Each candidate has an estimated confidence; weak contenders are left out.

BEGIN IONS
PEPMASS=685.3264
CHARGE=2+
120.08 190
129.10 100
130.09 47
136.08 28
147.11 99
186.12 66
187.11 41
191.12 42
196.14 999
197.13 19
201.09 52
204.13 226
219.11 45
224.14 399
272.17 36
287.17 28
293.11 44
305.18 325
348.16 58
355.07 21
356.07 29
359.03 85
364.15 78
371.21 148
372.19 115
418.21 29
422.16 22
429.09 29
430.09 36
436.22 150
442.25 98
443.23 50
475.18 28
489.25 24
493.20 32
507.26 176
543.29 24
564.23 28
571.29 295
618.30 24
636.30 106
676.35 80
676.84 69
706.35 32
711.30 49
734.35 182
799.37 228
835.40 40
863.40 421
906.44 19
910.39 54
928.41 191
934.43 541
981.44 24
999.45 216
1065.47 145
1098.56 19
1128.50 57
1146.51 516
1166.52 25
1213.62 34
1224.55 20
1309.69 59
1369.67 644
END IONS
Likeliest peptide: not identified
Observed mass: 1368.638 Da

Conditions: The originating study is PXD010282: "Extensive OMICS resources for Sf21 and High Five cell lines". The study's record names Spodoptera frugiperda and Trichoplusia ni. Conditions of this sample: strain: High Five; material: cells; extract: tryptic peptides, high pH reversed-phase prefractionated; method: MaxQuant Andromeda peak list, HCD FTMS. Proteins were subjected to digestion with trypsin. Fragment peaks have been charge-reduced to 1+ wherever their charge could be determined.